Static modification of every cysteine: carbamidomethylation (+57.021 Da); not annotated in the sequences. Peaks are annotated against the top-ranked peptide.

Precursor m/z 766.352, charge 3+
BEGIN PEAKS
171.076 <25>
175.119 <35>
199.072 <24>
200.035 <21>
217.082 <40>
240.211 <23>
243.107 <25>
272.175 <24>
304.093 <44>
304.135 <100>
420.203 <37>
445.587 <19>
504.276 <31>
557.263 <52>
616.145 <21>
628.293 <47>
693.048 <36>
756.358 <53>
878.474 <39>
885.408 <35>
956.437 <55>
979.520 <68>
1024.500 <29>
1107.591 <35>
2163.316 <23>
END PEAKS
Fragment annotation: y(1) (175.119); b(2)-H2O (199.072); b(2) (217.082); y(3) (420.203); y(4) (557.263); y(5) (628.293); y(6) (756.358); y(7) (885.408); y(8) (956.437)
Putative peptide: ESMDTINHATQLAEQAHNMR
ID confidence: 0.90
Other possibilities: none
Formula: C92H149N31O34S2
Calculated mass: 2296.0325 Da
Intensity explained: 40%
Cleavages seen: 8 of 19
Protein match: Laminin subunit alpha-4 (LAMA4, A0A3Q1N9E9)
Location: 373-392
Organism: Bos taurus
Neutral mass: 2296.034 Da
Order not shown by the fragments: E1-S2, M3-L12, N18-M19

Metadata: The material is from Bos taurus. enzyme=trypsin. The instrument was Q Exactive HF, and the fragmentation method was HCD.